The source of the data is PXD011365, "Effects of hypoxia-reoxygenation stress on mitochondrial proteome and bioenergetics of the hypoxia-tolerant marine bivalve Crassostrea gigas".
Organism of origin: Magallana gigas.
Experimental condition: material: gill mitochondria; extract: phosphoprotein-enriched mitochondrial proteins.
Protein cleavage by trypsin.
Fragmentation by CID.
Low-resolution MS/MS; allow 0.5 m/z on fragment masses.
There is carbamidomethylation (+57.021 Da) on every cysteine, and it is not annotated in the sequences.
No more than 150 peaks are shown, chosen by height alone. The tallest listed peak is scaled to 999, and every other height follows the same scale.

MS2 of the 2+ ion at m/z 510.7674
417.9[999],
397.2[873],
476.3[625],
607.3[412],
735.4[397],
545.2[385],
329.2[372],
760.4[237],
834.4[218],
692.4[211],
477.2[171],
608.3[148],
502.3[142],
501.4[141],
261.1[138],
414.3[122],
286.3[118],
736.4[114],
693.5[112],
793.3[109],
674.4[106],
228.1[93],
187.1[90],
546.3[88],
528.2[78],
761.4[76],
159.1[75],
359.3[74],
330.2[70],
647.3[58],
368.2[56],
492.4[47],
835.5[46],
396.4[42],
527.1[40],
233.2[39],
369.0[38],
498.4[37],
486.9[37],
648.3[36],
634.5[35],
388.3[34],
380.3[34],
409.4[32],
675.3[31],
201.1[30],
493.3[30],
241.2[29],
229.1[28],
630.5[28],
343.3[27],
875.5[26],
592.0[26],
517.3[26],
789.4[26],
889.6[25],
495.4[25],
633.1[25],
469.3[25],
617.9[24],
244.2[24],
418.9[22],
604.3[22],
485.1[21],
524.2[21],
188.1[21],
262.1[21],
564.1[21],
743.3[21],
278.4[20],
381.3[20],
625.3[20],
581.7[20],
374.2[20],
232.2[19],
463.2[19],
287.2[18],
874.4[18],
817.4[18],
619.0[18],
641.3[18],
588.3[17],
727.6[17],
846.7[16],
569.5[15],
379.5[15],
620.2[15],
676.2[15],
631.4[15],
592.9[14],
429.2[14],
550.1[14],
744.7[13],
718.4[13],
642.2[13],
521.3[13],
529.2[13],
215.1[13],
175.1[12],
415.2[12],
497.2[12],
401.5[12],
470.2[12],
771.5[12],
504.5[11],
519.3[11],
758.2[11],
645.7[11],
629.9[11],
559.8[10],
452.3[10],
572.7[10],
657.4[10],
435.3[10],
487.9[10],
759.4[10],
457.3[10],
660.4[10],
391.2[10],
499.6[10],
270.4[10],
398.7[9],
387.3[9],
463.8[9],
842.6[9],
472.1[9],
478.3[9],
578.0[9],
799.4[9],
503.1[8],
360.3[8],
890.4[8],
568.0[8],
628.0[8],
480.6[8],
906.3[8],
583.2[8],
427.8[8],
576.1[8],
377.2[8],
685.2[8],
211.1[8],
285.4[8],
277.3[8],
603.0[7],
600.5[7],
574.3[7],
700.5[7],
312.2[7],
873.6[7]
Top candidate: SVVQMFPGR
Reliability: 0.99
Also possible: n/a
Modifications: none | Cleavages seen: 6 of 8 | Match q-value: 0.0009
Peak labels: 329.2 -> y3; 476.3 -> y4; 607.3 -> y5; 735.4 -> y6; 368.2 -> y6++; 834.4 -> y7; 417.9 -> y7++; 187.1 -> b2; 286.3 -> b3; 414.3 -> b4; 545.2 -> b5; 692.4 -> b6; 789.4 -> b7; 397.2 -> b4-NH3; 528.2 -> b5-NH3; 674.4 -> b6-H2O; 159.1 -> a2; 517.3 -> a5; 415.2 -> b4 iso1; 477.2 -> y4 iso1; 529.2 -> b5-NH3 iso1; 546.3 -> b5 iso1; 608.3 -> y5 iso1; 693.5 -> b6 iso1; 736.4 -> y6 iso1; 835.5 -> y7 iso1